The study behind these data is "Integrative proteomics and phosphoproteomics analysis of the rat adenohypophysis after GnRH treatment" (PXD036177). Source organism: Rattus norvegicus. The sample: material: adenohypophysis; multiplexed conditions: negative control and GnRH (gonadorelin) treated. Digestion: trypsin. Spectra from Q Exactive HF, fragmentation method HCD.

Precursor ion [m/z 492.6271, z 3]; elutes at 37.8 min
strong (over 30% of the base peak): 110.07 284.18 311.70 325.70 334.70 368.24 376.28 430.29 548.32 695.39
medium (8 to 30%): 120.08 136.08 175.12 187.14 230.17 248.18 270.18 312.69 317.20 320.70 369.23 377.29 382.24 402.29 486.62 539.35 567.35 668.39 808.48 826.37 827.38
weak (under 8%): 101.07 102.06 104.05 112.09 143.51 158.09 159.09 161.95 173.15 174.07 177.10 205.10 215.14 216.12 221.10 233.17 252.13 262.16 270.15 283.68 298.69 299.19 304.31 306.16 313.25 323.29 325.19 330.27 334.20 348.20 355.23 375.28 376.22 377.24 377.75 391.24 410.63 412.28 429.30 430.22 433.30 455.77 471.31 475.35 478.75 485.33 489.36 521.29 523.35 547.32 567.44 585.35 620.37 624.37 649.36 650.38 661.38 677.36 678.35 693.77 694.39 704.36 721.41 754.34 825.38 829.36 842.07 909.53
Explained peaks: 376.28 is y1 | 548.32 is y3 | 695.39 is y4 | 348.20 is y4 2+ | 808.48 is y5 | 909.53 is y6 | 317.20 is b1 | 430.29 is b2 | 567.35 is b3 | 284.18 is b3 2+ | 668.39 is b4 | 334.70 is b4 2+ | 391.24 is b5 2+ | 412.28 is b2-H2O | 650.38 is b4-H2O | 325.70 is b4-H2O 2+ | 382.24 is b5-H2O 2+ | 455.77 is b6-H2O 2+ | 402.29 is a2 | 539.35 is a3 | 486.62 is parent-H2O 3+ | 177.10 is internal-FG-CO | 187.14 is internal-TL-CO | 205.10 is internal-FG | 215.14 is internal-TL | 110.07 is H immonium | 120.08 is F immonium | 230.17 is whole tag
Hits:
1. [+229.1629]-SIHTLFGDK[+229.1629] (confidence 95%)
2. [+229.1629]-SLHTLFGDK[+229.1629] (confidence 5%)
These differ only by I and L, which have the same mass.
Chemical formula: C62[13C]8H112N14[15N]2O18
Precursor error: +3.1 ppm
Matched intensity: 67%
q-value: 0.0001